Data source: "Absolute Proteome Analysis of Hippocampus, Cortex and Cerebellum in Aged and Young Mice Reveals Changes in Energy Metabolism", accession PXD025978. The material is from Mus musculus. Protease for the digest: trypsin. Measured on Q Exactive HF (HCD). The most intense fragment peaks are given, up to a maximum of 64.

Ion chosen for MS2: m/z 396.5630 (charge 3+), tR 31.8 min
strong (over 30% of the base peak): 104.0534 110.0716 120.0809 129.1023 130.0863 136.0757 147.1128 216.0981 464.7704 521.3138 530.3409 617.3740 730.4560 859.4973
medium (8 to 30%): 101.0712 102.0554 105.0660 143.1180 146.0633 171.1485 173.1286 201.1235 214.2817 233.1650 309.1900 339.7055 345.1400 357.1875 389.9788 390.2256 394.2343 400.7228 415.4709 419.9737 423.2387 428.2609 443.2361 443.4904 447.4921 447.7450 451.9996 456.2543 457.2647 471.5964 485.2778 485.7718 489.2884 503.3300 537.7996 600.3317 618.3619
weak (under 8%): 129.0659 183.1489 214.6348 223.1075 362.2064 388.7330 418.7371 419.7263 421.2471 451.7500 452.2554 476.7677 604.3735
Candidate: LSQELSGGRIK, probability 99%
Mods: none | Elemental formula: C50H90N16O17 | Monoisotopic mass: 1186.6670 Da | Error: +0.2 ppm | Bond coverage: 7 of 10 | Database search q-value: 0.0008 | Species: Mus musculus
Labelled peaks: 101.0712: imm. Q; 102.0554: imm. E; 129.1023: y1-H2O; 130.0863: y1-NH3; 147.1128: y1; 173.1286: a2; 201.1235: b2; 309.1900: y6 2+; 345.1400: internal SQE; 421.2471: y8-H2O 2+; 485.2778: y9-H2O 2+; 485.7718: y9-NH3 2+; 530.3409: y5; 537.7996: y10 2+; 617.3740: y6; 730.4560: y7; 859.4973: y8